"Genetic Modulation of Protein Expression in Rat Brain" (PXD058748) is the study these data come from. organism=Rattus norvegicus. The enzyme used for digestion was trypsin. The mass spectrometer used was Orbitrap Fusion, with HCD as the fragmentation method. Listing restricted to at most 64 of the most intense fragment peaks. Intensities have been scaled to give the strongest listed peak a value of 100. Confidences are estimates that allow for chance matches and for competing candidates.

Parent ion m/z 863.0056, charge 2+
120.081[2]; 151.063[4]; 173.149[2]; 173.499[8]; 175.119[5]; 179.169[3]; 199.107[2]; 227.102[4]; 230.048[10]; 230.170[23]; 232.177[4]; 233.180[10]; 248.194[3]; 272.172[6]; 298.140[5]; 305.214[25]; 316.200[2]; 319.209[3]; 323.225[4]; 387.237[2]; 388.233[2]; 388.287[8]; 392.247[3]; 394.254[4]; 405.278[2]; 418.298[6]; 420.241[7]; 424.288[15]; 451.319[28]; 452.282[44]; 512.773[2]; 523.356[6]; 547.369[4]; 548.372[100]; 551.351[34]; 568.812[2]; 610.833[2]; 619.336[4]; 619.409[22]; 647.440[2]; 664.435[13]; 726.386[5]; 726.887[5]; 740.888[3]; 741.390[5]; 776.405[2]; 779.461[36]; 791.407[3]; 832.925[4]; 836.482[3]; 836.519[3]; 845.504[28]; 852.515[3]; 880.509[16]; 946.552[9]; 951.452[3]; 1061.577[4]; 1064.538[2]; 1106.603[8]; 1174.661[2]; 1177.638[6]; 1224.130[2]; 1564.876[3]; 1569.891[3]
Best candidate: [TMTpro]-FVIDTPEAPK[TMTpro], very high
Modifications: a TMTpro tag on the N-terminus and a TMTpro tag on K10; Theoretical neutral mass: 1724.0006 Da; Mass error: -2.3 ppm; Cleavages seen: 8 of 9; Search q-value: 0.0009; Source protein: E3 ubiquitin-protein ligase listerin (Ltn1, F1M9Q3); Location: 572-581; Observed mass: 1723.997 Da; Stretches of unproven order: P6-E7
Peak identities:
451.319  y1
548.372  y2
619.409  y3
845.504  y5
946.552  y6
1061.577  y7
1174.661  y8
452.282  b1
551.351  b2
664.435  b3
779.461  b4
880.509  b5
1106.603  b7
1177.638  b8
424.288  a1
523.356  a2
852.515  a5
199.107  internal TP
227.102  internal PE
298.140  internal PEA
120.081  imm F
305.214  cleaved tag